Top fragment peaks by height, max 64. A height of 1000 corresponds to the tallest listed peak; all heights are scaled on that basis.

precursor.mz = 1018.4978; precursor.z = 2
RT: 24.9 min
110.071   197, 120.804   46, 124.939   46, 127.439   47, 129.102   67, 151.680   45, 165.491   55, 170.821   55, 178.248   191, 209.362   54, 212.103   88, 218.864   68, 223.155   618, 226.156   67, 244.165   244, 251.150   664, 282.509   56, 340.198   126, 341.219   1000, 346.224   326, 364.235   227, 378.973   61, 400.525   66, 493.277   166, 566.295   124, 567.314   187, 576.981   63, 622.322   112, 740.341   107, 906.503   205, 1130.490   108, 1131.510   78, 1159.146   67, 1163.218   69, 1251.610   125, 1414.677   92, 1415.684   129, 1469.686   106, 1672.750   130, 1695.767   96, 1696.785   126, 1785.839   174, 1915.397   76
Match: HLIEEYGNC[+71.0371]PNKPEPPK 70%
Interpreted peaks: 110.071 -> immonium H; 129.102 -> y1-H2O; 212.103 -> internal PN; 223.155 -> a2; 226.156 -> y2-H2O; 244.165 -> y2; 251.150 -> b2; 340.198 -> internal PNK; 341.219 -> y3; 346.224 -> b3-H2O; 364.235 -> b3; 493.277 -> b4; 566.295 -> internal PNKPE; 567.314 -> y5; 622.322 -> b5; 906.503 -> y8; 1130.490 -> b9; 1251.610 -> y11; 1414.677 -> y12; 1415.684 -> y12 isotope; 1469.686 -> b12; 1672.750 -> y14; 1695.767 -> b14; 1785.839 -> y15

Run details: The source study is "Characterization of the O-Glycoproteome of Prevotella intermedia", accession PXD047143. This one is from Prevotella intermedia ATCC 25611 = DSM 20706. Sample details: strain: ATCC 25611. The proteins had been digested by trypsin. Spectrometer: Orbitrap Fusion Lumos.